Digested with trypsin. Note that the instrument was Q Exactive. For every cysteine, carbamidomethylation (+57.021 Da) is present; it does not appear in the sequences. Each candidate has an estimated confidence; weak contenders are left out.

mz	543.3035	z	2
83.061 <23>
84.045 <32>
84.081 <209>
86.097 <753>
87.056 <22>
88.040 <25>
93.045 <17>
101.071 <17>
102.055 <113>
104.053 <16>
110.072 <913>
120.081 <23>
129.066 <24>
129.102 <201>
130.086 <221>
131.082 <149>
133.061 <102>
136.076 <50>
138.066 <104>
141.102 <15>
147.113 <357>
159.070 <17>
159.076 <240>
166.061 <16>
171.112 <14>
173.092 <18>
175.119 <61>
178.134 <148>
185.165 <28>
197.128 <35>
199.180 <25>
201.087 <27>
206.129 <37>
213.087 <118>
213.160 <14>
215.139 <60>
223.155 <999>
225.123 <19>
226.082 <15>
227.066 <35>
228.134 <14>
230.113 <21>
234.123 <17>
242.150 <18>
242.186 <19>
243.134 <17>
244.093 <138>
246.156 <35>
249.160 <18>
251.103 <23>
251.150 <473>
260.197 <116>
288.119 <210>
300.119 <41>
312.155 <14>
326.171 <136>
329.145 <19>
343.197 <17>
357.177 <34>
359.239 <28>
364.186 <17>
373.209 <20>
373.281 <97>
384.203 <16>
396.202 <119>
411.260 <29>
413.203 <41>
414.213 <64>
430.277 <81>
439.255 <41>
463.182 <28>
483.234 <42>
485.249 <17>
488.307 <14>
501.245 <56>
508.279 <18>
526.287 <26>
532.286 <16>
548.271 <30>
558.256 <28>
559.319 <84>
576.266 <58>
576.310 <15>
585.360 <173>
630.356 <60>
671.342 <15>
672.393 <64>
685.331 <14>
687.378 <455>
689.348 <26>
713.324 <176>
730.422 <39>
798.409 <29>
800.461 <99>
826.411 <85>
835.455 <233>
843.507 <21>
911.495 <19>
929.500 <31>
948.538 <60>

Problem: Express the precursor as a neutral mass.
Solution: From (m/z − 1.00728) × 2 we get 1084.592 Da.

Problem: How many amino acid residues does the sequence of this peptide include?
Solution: 9 amino acid residues.

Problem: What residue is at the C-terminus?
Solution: K, that is, lysine.

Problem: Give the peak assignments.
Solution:
| m/z | ion |
|---|---|
| 147.11 | y1 +K |
| 260.20 | y2 +L |
| 373.28 | y3 +L |
| 488.31 | y4 +D |
| 585.36 | y5 +P |
| 672.39 | y6 +S |
| 835.46 | y7 +Y |
| 948.54 | y8 +I |
| 251.15 | b2 +HI |
| 414.21 | b3 +Y |
| 501.25 | b4 +S |
| 713.32 | b6 +PD |
| 826.41 | b7 +L |
| 129.10 | y1-H2O |
| 130.09 | y1-NH3 |
| 242.19 | y2-H2O |
| 396.20 | b3-H2O |
| 483.23 | b4-H2O |
| 223.16 | a2 |
| 685.33 | a6 |
| 798.41 | a7 |
| 213.09 | int. PD |
| 251.10 | int. YS |
| 300.12 | int. SPD |
| 326.17 | int. PDL |
| 364.19 | int. IYS |
| 413.20 | int. SPDL |
| 439.26 | int. PDLL |
| 463.18 | int. YSPD |
| 84.08 | imm. K-NH3 |
| 86.10 | imm. L/I |
| 88.04 | imm. D |
| 110.07 | imm. H |
| 136.08 | imm. Y |

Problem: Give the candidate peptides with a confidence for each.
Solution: HIYSPDLLK
ID confidence: 99%
Another precursor seems to contribute: SAEIGAEALAR, charge 2, m/z 544.29; its peaks: b2 159.08, y1 175.12, y2 246.16, b3 288.12, y3 359.24, y4 430.28, y5 559.32, y6 630.36, y7 687.38, y8 800.46, y9 929.50